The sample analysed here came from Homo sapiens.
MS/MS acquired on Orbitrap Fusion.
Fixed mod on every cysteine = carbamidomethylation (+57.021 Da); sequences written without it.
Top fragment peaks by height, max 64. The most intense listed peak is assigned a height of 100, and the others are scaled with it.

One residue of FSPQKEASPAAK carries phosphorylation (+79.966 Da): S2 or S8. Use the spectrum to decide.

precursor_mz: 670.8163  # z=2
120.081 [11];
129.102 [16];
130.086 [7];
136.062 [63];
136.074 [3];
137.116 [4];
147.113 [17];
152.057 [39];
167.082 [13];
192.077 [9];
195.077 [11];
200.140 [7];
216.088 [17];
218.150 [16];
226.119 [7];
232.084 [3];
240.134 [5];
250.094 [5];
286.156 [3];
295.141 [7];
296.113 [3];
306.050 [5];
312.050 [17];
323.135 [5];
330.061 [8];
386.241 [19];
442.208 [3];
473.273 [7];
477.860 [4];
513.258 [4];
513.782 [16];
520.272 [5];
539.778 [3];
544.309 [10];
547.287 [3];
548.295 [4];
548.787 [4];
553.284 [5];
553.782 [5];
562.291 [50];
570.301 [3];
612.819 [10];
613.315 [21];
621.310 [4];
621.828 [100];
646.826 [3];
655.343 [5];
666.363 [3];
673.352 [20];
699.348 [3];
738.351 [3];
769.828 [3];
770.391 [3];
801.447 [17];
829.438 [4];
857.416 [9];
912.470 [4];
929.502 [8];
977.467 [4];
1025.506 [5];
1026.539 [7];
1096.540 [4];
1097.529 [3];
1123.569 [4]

For y10 2+ at 513.782, y7 at 673.352 and y8 at 801.447, S2 gives a match and placement on S8 gives none. The modification is assigned to S2: FS[Phospho]PQKEASPAAK.

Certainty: near certain, 99%
Peak assignments: 120.081 is imm. F; 129.102 is y1-H2O; 130.086 is y1-NH3; 147.113 is y1; 200.140 is y2-H2O; 218.150 is y2; 226.119 is int(PQ); 240.134 is int(PAA); 386.241 is y4; 442.208 is b4-H3PO4; 473.273 is y5; 513.258 is b10-H3PO4 2+; 513.782 is y10 2+; 544.309 is y6; 548.295 is y11-H3PO4 2+; 570.301 is b5-H3PO4; 621.828 is prec-H3PO4 2+; 655.343 is y7-H2O; 673.352 is y7; 699.348 is b6-H3PO4; 770.391 is b7-H3PO4; 801.447 is y8; 857.416 is b8-H3PO4; 929.502 is y9; 1025.506 is b10-H3PO4; 1096.540 is b11-H3PO4; 1097.529 is b11-H3PO4 13C